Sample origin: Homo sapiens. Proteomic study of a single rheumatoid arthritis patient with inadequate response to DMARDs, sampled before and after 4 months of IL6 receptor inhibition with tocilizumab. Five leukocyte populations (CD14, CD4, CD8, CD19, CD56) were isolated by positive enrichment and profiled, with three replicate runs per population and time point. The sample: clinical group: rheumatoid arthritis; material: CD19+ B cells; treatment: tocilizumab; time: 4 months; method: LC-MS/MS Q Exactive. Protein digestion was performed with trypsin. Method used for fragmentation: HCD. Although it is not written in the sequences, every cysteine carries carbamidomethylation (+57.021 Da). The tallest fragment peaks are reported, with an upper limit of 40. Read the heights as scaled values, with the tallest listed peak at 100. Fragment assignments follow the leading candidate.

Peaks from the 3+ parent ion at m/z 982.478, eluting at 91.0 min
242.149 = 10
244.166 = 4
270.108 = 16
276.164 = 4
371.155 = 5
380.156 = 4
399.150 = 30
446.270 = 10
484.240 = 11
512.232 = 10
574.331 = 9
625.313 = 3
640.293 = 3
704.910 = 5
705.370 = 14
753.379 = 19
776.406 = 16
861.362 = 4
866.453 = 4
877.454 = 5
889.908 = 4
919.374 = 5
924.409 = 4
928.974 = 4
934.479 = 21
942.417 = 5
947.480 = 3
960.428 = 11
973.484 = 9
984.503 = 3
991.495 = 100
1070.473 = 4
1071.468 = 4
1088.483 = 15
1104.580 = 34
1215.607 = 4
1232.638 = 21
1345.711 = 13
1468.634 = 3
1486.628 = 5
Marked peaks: y2 (276.164); y4 (446.270); y5 (574.331); y6 (705.370); y7 (776.406); y8 (877.454); y9 (934.479); y10 (991.495); y11 (1104.580); y12 (1232.638); y13 (1345.711); y18 2+ (928.974); b9 (861.362); b10 (960.428); b11 (1088.483); b15 (1486.628); y10-H2O (973.484); y12-NH3 (1215.607); y19-NH3 2+ (984.503); b10-H2O (942.417); b11-H2O (1070.473); b11-NH3 (1071.468); int. LQ (242.149); int. PGD (270.108); int. PGDE (399.150); int. PGDEI (512.232)
Best candidate: GAASEQSETVQPGDEILQLGGTAMQGLTR with an M+1 precursor
Estimated confidence: 0.90
PTMs: none; Theoretical neutral mass: 2943.4244 Da; Source protein: Pro-interleukin-16 (IL16, Q14005); Position in protein: 1269-1297